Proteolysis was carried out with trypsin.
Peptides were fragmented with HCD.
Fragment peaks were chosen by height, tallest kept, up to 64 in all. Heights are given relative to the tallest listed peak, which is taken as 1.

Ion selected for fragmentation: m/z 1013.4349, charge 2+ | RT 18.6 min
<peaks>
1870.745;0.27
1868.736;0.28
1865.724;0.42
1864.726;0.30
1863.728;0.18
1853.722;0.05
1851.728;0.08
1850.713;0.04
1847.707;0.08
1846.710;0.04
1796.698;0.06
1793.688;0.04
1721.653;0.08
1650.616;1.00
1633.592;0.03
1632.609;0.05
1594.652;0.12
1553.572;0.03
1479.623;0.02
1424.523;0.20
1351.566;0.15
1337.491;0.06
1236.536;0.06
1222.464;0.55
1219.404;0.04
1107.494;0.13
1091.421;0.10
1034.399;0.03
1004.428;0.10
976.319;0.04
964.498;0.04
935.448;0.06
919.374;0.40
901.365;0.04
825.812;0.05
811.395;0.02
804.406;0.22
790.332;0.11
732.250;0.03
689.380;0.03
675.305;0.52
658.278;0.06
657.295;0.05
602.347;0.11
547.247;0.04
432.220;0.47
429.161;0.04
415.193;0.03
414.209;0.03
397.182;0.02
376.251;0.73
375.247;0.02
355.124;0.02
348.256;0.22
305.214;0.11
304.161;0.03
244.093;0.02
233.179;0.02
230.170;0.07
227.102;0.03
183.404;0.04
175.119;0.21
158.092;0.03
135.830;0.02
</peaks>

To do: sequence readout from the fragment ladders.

Precursor m/z = 1013.4349, charge = 2+, neutral mass = 2024.855 Da.

y ladder (C-terminus first), start = water + proton (19.018):
y1 175.119: +156.101 = R
y2 304.161: +129.042 = E
y3 432.220: +128.059 = Q
y4 547.247: +115.027 = D
y5 675.305: +128.058 = Q
y6 790.332: +115.027 = D
y7 919.374: +129.042 = E
y8 1034.399: +115.025 = D
y9 1091.421: +57.022 = G
y10 1222.464: +131.043 = M
y11 1337.491: +115.027 = D
y12 1424.523: +87.032 = S
y13 1553.572: +129.049 = E
y14 1650.616: +97.044 = P
Last y ion to whole peptide (MH+): 375.25 = A with the terminal +304.21

We read the b series from the N-terminus, starting from a proton (1.007):
b1 376.251: +375.244 = A with the terminal +304.21
b3 602.347: +226.096 = tentatively E + P, order unknown
b4 689.380: +87.033 = S
b5 804.406: +115.026 = D
b6 935.448: +131.042 = M
b8 1107.494: +172.046 = tentatively D + G, order unknown
b9 1236.536: +129.042 = E
b10 1351.566: +115.030 = D
b11 1479.623: +128.057 = Q
b12 1594.652: +115.029 = D
From the final b ion to the whole peptide (MH+ minus water): 413.20 = a gap, not read here

For the matched peptide, [TMTpro]-APESDMGDEDQDQER, the calculated mass is 2024.855 Da.

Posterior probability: 99%
Ions assigned: 175.119 (y1+ +R) | 304.161 (y2+ +E) | 432.220 (y3+ +Q) | 547.247 (y4+ +D) | 675.305 (y5+ +Q) | 790.332 (y6+ +D) | 919.374 (y7+ +E) | 1034.399 (y8+ +D) | 1091.421 (y9+ +G) | 1222.464 (y10+ +M) | 1337.491 (y11+ +D) | 1424.523 (y12+ +S) | 1553.572 (y13+ +E) | 1650.616 (y14+ +P) | 825.812 (y14++) | 376.251 (b1+ +[TMTpro]-A) | 602.347 (b3+ +PE) | 689.380 (b4+ +S) | 804.406 (b5+ +D) | 935.448 (b6+ +M) | 1107.494 (b8+ +GD) | 1236.536 (b9+ +E) | 1351.566 (b10+ +D) | 1479.623 (b11+ +Q) | 1594.652 (b12+ +D) | 158.092 (y1-NH3+) | 414.209 (y3-H2O+) | 415.193 (y3-NH3+) | 657.295 (y5-H2O+) | 658.278 (y5-NH3+) | 901.365 (y7-H2O+) | 1632.609 (y14-H2O+) | 1633.592 (y14-NH3+) | 348.256 (a1+) | 1004.428 (parent-H2O++) | 227.102 (internal PE) | 244.093 (internal DQ) | 429.161 (internal PESD) | 305.214 (cleaved tag)